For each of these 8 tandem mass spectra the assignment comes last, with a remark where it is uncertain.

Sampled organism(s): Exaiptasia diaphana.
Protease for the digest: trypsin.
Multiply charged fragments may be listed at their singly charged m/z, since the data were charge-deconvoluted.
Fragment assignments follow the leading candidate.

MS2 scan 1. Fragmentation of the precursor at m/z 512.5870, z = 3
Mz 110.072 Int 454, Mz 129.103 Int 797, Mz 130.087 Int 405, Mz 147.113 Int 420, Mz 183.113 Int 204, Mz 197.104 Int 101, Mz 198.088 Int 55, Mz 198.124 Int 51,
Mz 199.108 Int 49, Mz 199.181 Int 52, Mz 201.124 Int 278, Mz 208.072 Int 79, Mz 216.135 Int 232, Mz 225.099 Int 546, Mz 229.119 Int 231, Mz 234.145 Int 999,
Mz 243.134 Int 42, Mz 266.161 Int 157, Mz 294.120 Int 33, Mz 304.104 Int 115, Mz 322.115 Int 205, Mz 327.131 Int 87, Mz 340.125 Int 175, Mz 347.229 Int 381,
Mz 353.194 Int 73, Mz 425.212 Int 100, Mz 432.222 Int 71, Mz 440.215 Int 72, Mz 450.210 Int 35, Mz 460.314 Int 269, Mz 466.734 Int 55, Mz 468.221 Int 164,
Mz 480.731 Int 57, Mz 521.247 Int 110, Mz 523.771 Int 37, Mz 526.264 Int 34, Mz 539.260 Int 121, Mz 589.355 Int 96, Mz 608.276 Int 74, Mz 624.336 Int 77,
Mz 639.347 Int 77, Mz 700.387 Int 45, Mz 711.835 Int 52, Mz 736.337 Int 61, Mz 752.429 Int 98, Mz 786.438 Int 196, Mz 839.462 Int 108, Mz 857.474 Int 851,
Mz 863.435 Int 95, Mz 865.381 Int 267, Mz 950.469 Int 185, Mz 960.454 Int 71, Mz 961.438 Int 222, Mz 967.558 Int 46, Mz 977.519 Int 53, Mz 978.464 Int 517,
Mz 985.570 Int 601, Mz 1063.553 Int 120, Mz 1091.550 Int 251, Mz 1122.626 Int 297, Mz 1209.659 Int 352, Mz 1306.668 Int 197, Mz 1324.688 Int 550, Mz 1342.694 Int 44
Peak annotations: y1+ +K = 147.113, y2+ +S = 234.145, y3+ +L = 347.229, y4+ +L = 460.314, y5+ +E = 589.355, y12++ = 711.835, b2+ +ID = 229.119, y1-H2O+ = 129.103, y1-NH3+ = 130.087, y2-H2O+ = 216.135, y6-NH3+ = 700.387, y7-H3PO4+ = 786.438, y8-H3PO4+ = 857.474, y9-H3PO4+ = 985.570, y10-H3PO4+ = 1122.626, y11-H3PO4+ = 1209.659, y12-H3PO4+ = 1324.688, b8-H3PO4++ = 425.212, b9-H3PO4+ = 978.464, b10-H3PO4+ = 1091.550, a2+ = 201.124, internal-SH-CO = 197.104, internal-SH = 225.099, internal-EL = 243.134, internal-HK = 266.161, internal-DSH-H2O = 322.115, internal-DSH = 340.125, internal-SHK = 353.194, internal-DSHK = 468.221, imm H = 110.072
Top candidate: IDSHKAS(ph)QELLSK [99%]
Bond coverage: 7 of 12
Observed mass: 1534.739 Da

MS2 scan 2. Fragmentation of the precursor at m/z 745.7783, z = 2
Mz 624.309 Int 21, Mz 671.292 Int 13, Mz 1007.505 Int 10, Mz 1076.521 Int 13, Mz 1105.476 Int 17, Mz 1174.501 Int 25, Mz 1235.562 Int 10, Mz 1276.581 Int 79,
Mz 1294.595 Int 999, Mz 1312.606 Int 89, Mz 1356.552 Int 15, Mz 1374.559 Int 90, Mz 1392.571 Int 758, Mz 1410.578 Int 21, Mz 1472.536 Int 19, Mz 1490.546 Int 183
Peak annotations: y6+ = 624.309, y10+ = 1105.476, y10-H3PO4+ = 1007.505, y11-H3PO4+ = 1174.501, p+ = 1490.546
Top candidate: SMS(ph)RTGS(ph)FGSTGR [45%] / SMS(ph)RT(ph)GSFGSTGR [15%] / S(ph)MSRTGS(ph)FGSTGR [15%] / S(ph)MSRT(ph)GSFGSTGR [5%]
Localization is not certain.
Observed mass: 1489.542 Da

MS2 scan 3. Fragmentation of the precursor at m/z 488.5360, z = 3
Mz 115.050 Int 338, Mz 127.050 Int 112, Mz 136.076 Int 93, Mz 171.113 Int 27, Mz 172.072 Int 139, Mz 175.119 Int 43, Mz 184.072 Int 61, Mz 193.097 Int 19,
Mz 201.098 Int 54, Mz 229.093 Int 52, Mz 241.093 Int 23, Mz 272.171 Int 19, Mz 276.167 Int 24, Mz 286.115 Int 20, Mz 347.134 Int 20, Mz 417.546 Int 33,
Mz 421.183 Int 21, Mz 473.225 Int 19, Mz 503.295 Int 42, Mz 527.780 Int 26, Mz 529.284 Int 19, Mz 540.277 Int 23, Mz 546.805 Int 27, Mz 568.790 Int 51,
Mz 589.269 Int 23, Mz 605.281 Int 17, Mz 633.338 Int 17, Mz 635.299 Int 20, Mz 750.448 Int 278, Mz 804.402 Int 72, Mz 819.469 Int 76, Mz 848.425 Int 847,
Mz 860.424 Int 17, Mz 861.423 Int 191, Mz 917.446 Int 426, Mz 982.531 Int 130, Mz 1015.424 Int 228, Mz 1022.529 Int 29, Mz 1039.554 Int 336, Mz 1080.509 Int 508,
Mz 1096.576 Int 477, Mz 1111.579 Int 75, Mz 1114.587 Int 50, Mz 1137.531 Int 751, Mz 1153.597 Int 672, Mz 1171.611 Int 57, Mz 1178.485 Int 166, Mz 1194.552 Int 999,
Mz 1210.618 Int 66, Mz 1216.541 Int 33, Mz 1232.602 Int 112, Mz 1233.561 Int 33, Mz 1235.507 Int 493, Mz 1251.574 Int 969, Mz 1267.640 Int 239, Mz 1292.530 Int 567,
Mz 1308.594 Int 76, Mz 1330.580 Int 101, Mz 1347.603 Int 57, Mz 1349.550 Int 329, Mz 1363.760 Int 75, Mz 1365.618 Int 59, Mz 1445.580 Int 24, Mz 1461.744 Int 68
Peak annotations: y1+ +R = 175.119, y6+ = 848.425, y7+ +S(ph) = 1015.424, y8+ +Y = 1178.485, y9+ +G = 1235.507, y10+ +G = 1292.530, y11+ +G = 1349.550, b2+ +GG = 115.050, b3+ +G = 172.072, b4+ +G = 229.093, b5+ +G = 286.115, y6-H3PO4+ = 750.448, y7-H3PO4+ = 917.446, y8-H3PO4+ = 1080.509, y9-H3PO4+ = 1137.531, y10-H3PO4+ = 1194.552, y11-H3PO4+ = 1251.574, y12-H3PO4+ = 1308.594, a4+ = 201.098, imm Y = 136.076
Top candidate: GGGGGYS(ph)PPRRS(ph)R [99%]
Bond coverage: 7 of 12
Observed mass: 1462.586 Da

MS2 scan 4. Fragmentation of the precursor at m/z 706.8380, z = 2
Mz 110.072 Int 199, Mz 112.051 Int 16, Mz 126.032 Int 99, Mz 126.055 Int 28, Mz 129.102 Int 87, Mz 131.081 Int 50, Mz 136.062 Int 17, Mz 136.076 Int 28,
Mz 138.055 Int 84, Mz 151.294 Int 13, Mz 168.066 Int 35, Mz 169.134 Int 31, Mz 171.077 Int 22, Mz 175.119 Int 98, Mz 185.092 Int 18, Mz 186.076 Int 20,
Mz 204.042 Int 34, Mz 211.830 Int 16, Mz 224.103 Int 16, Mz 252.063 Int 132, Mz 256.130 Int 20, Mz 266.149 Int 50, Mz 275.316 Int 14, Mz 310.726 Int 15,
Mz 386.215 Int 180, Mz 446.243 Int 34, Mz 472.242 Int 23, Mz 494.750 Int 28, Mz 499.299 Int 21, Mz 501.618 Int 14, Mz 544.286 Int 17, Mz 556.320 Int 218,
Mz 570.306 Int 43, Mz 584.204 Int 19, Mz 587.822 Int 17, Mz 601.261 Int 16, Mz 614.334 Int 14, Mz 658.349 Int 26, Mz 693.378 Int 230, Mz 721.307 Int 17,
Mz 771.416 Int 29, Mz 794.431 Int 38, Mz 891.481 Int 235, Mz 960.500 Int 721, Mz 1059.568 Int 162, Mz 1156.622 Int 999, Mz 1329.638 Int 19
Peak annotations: y1+ +R = 175.119, y3+ +PN = 386.215, y4+ +L = 499.299, y5+ +G = 556.320, y6+ +H = 693.378, y7+ +T = 794.431, y8+ +P = 891.481, y8++ = 446.243, b3+ +SAP = 256.130, y9-H3PO4+ = 960.500, y10-H3PO4+ = 1059.568, y11-H3PO4+ = 1156.622, y12-H3PO4++ = 614.334, a2+ = 131.081, imm H = 110.072
Top candidate: SAPVS(ph)PTHGLPNR [99%]
Bond coverage: 8 of 12
Observed mass: 1411.661 Da

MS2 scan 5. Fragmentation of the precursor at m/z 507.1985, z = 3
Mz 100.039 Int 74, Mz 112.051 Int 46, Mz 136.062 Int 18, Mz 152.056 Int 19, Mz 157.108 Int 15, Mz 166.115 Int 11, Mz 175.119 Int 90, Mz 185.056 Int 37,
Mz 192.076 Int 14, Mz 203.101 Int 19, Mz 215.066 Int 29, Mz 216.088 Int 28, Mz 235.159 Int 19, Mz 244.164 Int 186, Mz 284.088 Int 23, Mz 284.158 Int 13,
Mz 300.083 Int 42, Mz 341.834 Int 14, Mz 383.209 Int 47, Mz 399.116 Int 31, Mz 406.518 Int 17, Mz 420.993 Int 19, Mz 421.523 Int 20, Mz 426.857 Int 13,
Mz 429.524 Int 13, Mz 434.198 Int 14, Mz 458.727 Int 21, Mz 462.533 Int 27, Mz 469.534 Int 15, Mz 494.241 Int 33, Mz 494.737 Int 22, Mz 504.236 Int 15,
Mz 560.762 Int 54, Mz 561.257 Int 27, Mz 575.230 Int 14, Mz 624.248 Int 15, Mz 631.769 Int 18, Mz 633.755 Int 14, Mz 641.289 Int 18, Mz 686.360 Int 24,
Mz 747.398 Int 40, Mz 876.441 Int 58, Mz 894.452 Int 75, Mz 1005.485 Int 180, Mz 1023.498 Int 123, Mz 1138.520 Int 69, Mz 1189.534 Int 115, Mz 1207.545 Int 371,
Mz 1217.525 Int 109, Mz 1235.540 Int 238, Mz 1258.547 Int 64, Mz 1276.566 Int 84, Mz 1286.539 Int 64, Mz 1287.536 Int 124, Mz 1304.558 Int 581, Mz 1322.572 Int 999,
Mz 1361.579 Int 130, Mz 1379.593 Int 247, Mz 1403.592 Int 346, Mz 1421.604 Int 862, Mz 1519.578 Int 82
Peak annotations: y1+ +R = 175.119, y2++ +R = 166.115, y3++ +R = 244.164, y5++ +YD = 383.209, y6+ +E = 894.452, y7+ +E = 1023.498, y8+ +D = 1138.520, b1+ +(ac)-G = 100.039, b2+ +D = 215.066, y1-H2O+ = 157.108, y5-H2O+ = 747.398, y6-H2O+ = 876.441, y7-H2O+ = 1005.485, y8-H2O++ = 560.762, y8-NH3++ = 561.257, y9-H3PO4+ = 1207.545, y10-H3PO4+ = 1322.572, b3-H3PO4+ = 284.088, b4-H3PO4+ = 399.116, b10-H3PO4++ = 624.248, p+ = 1519.578
Top candidate: (ac)-GDS(ph)DEEYDRRR [99%]
Bond coverage: 9 of 10
Observed mass: 1518.574 Da

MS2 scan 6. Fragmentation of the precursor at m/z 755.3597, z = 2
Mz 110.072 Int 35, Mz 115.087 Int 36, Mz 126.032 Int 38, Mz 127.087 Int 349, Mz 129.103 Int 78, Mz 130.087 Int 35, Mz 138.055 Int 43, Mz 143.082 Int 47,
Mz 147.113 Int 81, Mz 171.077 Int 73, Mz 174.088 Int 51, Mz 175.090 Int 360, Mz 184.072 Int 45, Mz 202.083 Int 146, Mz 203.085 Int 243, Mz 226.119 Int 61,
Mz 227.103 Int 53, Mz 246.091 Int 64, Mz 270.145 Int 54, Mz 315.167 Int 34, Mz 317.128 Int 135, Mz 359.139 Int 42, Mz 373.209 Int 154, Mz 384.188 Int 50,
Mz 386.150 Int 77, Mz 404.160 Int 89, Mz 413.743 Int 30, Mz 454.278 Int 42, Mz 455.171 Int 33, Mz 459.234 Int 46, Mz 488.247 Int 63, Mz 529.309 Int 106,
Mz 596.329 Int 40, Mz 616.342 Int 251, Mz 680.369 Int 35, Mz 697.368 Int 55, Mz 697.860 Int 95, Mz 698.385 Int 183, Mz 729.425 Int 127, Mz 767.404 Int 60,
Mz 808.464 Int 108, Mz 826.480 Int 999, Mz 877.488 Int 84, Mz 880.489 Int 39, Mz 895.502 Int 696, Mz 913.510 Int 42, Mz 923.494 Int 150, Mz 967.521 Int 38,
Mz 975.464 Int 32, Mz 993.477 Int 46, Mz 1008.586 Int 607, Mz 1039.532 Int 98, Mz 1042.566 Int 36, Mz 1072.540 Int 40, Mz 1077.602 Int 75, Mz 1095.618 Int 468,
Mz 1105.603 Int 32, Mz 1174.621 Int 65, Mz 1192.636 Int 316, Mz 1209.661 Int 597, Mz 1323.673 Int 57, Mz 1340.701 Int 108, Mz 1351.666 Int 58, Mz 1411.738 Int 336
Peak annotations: y1+ +K = 147.113, y3+ +PE = 373.209, y4+ +R = 529.309, y5+ +S = 616.342, y6+ +L = 729.425, y7+ +P = 826.480, y7++ = 413.743, y8+ +S(ph) = 993.477, b2+ +AM = 203.085, b3+ +N = 317.128, b4+ +S = 404.160, y1-H2O+ = 129.103, y1-NH3+ = 130.087, y7-H2O+ = 808.464, y8-H3PO4+ = 895.502, y8-H2O+ = 975.464, y9-H3PO4+ = 1008.586, y10-H3PO4+ = 1095.618, y11-H3PO4+ = 1209.661, y12-H3PO4+ = 1340.701, b4-H2O+ = 386.150, b10-H3PO4+ = 1039.532, a2+ = 175.090, internal-NS-CO = 174.088, internal-NS-H2O = 184.072, internal-NS = 202.083, internal-PE = 227.103, internal-MN = 246.091, internal-NSL = 315.167, internal-PLSR = 454.278, internal-PLSRPE = 680.369
Top candidate: AMNSLS(ph)PLSRPEK [99%]
Bond coverage: 10 of 12
Observed mass: 1508.705 Da

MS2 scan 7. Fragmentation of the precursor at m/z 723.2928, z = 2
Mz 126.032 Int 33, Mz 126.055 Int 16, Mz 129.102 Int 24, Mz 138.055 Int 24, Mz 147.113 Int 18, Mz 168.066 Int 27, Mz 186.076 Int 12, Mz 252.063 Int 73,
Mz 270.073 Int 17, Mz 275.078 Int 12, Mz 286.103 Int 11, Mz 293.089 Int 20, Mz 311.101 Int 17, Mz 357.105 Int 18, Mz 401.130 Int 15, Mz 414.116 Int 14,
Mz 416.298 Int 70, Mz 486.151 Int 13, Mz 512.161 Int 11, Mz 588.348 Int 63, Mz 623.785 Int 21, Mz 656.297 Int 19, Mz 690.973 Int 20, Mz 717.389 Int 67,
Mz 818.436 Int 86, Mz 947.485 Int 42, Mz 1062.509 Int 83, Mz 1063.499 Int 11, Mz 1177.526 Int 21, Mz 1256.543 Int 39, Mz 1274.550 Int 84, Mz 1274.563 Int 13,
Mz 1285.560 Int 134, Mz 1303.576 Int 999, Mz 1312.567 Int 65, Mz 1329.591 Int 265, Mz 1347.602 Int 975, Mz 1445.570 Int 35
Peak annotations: y1+ +K = 147.113, y3+ +LR = 416.298, y5+ +GD = 588.348, y6+ +E = 717.389, y7+ +T = 818.436, y8+ +E = 947.485, y9+ +D = 1062.509, y10+ +D = 1177.526, y1-H2O+ = 129.102, y11-H3PO4++ = 623.785, b3-H3PO4+ = 286.103, b4-H3PO4+ = 401.130
Top candidate: TS(ph)DDETEGDLRK [80%] / T(ph)SDDETEGDLRK [10%]
Localization is not certain.
Observed mass: 1444.571 Da

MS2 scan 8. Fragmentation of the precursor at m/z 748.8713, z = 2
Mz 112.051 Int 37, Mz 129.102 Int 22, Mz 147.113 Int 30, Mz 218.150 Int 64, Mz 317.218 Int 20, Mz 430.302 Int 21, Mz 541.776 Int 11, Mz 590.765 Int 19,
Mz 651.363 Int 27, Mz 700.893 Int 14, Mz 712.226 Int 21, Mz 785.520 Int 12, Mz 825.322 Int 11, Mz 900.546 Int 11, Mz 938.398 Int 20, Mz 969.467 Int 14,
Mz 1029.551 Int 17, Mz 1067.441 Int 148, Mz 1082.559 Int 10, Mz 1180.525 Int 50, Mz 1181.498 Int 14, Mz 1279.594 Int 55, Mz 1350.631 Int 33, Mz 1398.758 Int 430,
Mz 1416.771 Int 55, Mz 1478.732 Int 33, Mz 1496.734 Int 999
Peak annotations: y1+ +K = 147.113, y2+ +A = 218.150, y3+ +V = 317.218, y4+ +L = 430.302, y7+ +LLE = 785.520, y8+ +D = 900.546, b6+ = 712.226, b7+ +L = 825.322, b8+ +L = 938.398, b9+ +E = 1067.441, b10+ +L = 1180.525, b10++ = 590.765, b11+ +V = 1279.594, b12+ +A = 1350.631, y1-H2O+ = 129.102, b9-H3PO4+ = 969.467, b10-H3PO4++ = 541.776, p+ = 1496.734
Top candidate: SRS(ph)ADDLLELVAK [50%] / S(ph)RSADDLLELVAK [45%]
Localization is not certain.
Observed mass: 1495.728 Da